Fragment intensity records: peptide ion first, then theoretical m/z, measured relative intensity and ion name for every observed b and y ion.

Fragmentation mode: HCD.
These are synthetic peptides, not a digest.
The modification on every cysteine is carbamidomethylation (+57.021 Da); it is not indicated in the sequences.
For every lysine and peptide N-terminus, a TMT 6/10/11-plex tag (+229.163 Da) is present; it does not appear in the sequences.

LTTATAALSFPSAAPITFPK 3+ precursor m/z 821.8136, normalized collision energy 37
237.168 1 y2²⁺
343.254 3 b1
376.276 14 y1
444.302 4 b2
466.294 4 y6²⁺
473.328 100 y2
545.350 5 b3
580.847 2 y9²⁺
616.387 10 b4
620.397 19 y3
629.374 2 y10²⁺
717.434 17 b5
721.445 25 y4
788.472 32 b6
834.529 3 y5
859.509 42 b7
931.581 43 y6
972.593 17 b8
1002.619 5 y7
1059.625 14 b9
1160.688 3 y9
1257.740 5 y10

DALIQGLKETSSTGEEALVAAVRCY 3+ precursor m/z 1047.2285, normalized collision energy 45
342.112 14 y2
345.197 95 b1
416.234 100 b2
498.213 7 y3
529.318 91 b3
576.298 2 y10²⁺
597.281 3 y4
642.402 30 b4
649.416 7 b8²⁺
668.318 5 y5
669.330 1 y12²⁺
713.937 6 b9²⁺
739.356 8 y6
764.461 3 b10²⁺
770.461 13 b5
807.977 2 b11²⁺
827.482 12 b6
838.424 4 y7
851.493 2 b12²⁺
930.528 2 b14²⁺
940.567 5 b7
951.508 4 y8
995.049 6 b15²⁺
1022.545 9 y9
1059.570 6 b16²⁺
1095.089 4 b17²⁺
1151.588 5 y10
1280.630 1 y11
1337.652 4 y12
1438.699 1 y13
1525.732 2 y14
1612.764 2 y15
1713.811 2 y16

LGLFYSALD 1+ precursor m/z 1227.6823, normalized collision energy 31
247.129 2 y2
343.254 34 b1
400.276 43 b2
405.198 1 y4
513.360 93 b3
568.261 1 y5
660.428 100 b4
823.492 67 b5
910.524 70 b6
981.561 64 b7
1094.645 31 b8

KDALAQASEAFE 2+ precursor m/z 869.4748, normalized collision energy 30
148.060 1 y1
295.129 10 y2
366.166 2 y3
543.340 20 b6²⁺
578.858 24 b7²⁺
587.428 2 b1
622.374 20 b8²⁺
686.895 70 b9²⁺
702.455 7 b2
722.414 100 b10²⁺
773.492 2 b3
795.948 27 b11²⁺
886.576 4 b4
957.613 4 b5
1085.672 6 b6
1156.709 4 b7
1243.741 2 b8
1372.784 2 b9
1443.821 2 b10

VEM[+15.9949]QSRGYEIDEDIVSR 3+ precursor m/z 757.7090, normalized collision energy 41
175.119 67 y1
262.151 15 y2
329.239 31 b1
361.219 18 y3
458.281 38 b2
474.303 100 y4
589.330 20 y5
605.317 6 b3
663.321 4 b9²⁺
718.373 58 y6
769.876 10 y13²⁺
777.377 7 b11²⁺
833.400 24 y7
833.905 5 y14²⁺
899.412 7 b13²⁺
946.484 20 y8
1075.527 14 y9
1238.590 6 y10
1295.611 14 y11

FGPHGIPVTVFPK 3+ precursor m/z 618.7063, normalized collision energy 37
237.168 7 y2²⁺
310.702 3 y3²⁺
334.690 42 b4²⁺
363.200 94 b5²⁺
376.276 21 y1
377.239 3 b1
419.742 28 b6²⁺
434.260 15 b2
468.269 4 b7²⁺
473.328 100 y2
517.803 4 b8²⁺
531.313 9 b3
568.327 2 b9²⁺
620.397 35 y3
668.372 9 b4
719.465 9 y4
725.393 36 b5
820.513 17 y5
838.477 32 b6
919.581 3 y6
1016.634 10 y7

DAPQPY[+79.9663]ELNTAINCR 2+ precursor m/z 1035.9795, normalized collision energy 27
175.119 11 y1
335.150 3 y2
345.197 66 b1
416.234 90 b2
449.193 16 y3
513.287 6 b3
562.277 11 y4
633.314 7 y5
641.346 100 b4
715.810 5 y11²⁺
734.361 7 y6
828.366 14 y13²⁺
848.404 10 y7
863.885 7 y14²⁺
961.488 10 y8
1223.555 6 b8
1337.598 5 b9
1430.613 57 y11
1655.725 39 y13
1726.762 26 y14

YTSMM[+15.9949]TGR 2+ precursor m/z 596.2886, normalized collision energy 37
175.119 48 y1
232.140 27 y2
333.188 17 y3
393.234 40 b1
494.281 21 b2
581.313 65 b3
698.296 7 y6
712.354 100 b4
799.344 13 y7
859.389 19 b5
960.437 5 b6
1017.458 5 b7

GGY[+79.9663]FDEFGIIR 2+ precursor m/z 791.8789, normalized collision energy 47
175.119 100 y1
287.192 20 b1
288.203 19 y2
344.213 20 b2
401.287 6 y3
458.309 14 y4
587.243 26 b3
605.377 25 y5
734.311 7 b4
734.420 31 y6
849.338 49 b5
978.381 18 b6
996.515 3 y8
1125.449 5 b7
1182.471 5 b8

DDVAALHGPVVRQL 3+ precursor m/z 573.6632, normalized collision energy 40
260.160 3 y2
345.197 7 b1
356.229 2 y6²⁺
416.262 5 y3
453.269 12 y8²⁺
460.224 48 b2
476.258 5 b7²⁺
504.769 5 b8²⁺
515.330 9 y4
559.292 36 b3
602.830 2 b10²⁺
614.398 5 y5
630.330 74 b4
701.367 100 b5
711.451 36 y6
768.473 67 y7
814.451 29 b6
905.532 14 y8